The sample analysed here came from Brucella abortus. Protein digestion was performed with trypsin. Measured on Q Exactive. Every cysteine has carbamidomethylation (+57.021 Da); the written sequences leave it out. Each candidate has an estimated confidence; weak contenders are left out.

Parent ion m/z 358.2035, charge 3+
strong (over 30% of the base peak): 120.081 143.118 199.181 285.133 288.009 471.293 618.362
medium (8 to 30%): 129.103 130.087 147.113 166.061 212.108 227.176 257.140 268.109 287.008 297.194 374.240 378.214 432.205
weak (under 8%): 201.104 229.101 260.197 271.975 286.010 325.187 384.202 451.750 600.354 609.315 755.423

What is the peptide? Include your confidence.
AVFHFPGGLK, 99%

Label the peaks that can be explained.
m/z 147.113: y1
m/z 260.197: y2
m/z 374.240: y4
m/z 471.293: y5
m/z 618.362: y6
m/z 755.423: y7
m/z 378.214: y7++
m/z 451.750: y8++
m/z 129.103: y1-H2O
m/z 130.087: y1-NH3
m/z 143.118: a2
m/z 257.140: int. FH-CO
m/z 285.133: int. FH
m/z 325.187: int. PGGL
m/z 384.202: int. VFH
m/z 432.205: int. FHF
m/z 120.081: imm F

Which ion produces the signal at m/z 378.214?
The peak at m/z 378.214 belongs to y7++, i.e. the last 7 residues (HFPGGLK), charge 2+.

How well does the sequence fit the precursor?
With a calculated m/z of 358.2028, the error comes to +2.0 ppm.